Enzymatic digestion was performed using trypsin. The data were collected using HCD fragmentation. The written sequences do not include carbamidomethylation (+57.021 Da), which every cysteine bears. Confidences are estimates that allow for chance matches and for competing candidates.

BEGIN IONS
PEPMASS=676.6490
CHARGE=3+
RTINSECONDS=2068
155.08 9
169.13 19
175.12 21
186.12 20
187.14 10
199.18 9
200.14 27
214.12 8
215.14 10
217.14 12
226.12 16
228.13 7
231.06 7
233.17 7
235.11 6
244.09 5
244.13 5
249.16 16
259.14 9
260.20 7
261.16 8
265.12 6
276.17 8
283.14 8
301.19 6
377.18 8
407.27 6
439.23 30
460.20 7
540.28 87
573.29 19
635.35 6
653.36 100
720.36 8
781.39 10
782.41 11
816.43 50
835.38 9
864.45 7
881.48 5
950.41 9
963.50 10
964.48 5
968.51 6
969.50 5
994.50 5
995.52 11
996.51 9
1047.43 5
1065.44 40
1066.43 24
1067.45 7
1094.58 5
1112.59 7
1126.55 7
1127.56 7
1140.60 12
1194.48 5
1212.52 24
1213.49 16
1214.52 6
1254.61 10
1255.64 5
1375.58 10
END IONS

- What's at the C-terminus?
  Arginine (R)

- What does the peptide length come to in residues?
  Number of residues: 16.

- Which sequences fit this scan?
  KDSELFDDDFYLTYTR (confidence 99%)

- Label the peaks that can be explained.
  175.12 → y1
187.14 → int LT-28
215.14 → int LT
226.12 → b2-18
231.06 → int DD
233.17 → int LF-28
244.13 → b2
259.14 → y2-17
261.16 → int LF
265.12 → int TY
276.17 → y2
439.23 → y3
460.20 → b4
540.28 → y4
573.29 → b5
635.35 → y5-18
653.36 → y5
720.36 → b6
816.43 → y6
835.38 → b7
950.41 → b8
963.50 → y7
1047.43 → b9-18
1065.44 → b9
1212.52 → b10
1375.58 → b11

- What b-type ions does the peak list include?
  b2, b4, b5, b6, b7, b8, b9, b10 and b11.

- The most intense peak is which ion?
  m/z 653.36 represents y5, namely the last 5 residues (LTYTR), charge 1+.

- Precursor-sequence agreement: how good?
  m/z calculated: 676.6459. Resulting error: +4.5 ppm.

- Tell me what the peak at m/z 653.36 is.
  The signal at m/z 653.36 is annotated y5: the last 5 residues (LTYTR), charge 1+.